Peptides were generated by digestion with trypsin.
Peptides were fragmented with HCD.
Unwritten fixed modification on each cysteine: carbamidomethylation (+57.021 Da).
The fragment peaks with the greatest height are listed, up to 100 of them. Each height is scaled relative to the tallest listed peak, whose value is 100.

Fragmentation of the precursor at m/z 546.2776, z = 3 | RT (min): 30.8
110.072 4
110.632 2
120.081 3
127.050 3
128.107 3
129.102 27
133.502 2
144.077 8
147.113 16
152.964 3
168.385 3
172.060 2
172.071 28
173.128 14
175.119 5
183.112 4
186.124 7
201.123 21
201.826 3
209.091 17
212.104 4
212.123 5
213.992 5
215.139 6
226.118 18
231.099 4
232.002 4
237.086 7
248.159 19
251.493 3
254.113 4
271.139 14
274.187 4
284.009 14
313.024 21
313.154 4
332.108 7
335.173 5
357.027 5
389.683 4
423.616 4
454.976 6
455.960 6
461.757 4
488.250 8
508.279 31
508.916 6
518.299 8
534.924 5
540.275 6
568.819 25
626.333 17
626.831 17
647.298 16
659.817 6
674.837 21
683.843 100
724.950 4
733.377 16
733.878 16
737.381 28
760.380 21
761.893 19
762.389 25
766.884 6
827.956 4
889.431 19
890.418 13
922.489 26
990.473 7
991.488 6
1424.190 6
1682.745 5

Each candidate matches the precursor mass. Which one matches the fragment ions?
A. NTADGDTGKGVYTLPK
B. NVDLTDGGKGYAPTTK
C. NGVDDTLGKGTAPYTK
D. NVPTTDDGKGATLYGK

NGVDDTLGKGTAPYTK, candidate C.

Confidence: very high
Interpreted peaks:
| m/z | ion |
|---|---|
| 129.102 | y1-18 |
| 144.077 | a2 |
| 147.113 | y1 |
| 172.071 | b2 |
| 186.124 | int GK |
| 215.139 | int TL |
| 248.159 | y2 |
| 254.113 | b3-17 |
| 271.139 | b3 |
| 332.108 | int DDT |
| 461.757 | y9^2 |
| 508.279 | y4 |
| 518.299 | y10^2 |
| 540.275 | prec-18^3 |
| 568.819 | y11^2 |
| 626.333 | y12^2 |
| 626.831 | y12^2 isotope |
| 674.837 | y13-18^2 |
| 683.843 | y13^2 |
| 733.377 | y14^2 |
| 733.878 | y14^2 isotope |
| 737.381 | y7 |
| 761.893 | y15^2 |
| 762.389 | y15^2 isotope |
| 922.489 | y9 |